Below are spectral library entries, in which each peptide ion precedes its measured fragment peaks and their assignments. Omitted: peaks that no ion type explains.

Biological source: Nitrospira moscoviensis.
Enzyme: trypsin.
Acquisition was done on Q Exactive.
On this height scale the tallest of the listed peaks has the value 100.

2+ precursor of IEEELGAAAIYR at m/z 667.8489
1221.606	11 <y11>
1092.563	35 <y10>
963.520	25 <y9>
834.479	43 <y8>
721.395	100 <y7>
664.374	17 <y6>
593.336	22 <y5>
522.299	15 <y4>
501.220	11 <b4>
451.264	7 <y3>
388.133	17 <internal EEE>
372.175	24 <b3>
370.123	9 <internal EEE-H2O>
354.167	6 <b3-H2O>
338.180	10 <y2>
321.154	10 <y2-NH3>
271.138	8 <internal GAAA>
259.090	29 <internal EE>
243.132	79 <b2>
241.080	19 <internal EE-H2O>
231.096	9 <internal EE-CO>
215.138	70 <a2>
175.118	33 <y1>
158.092	6 <y1-NH3>
136.075	17 <imm Y>
102.055	19 <imm E>
Reliability: 99%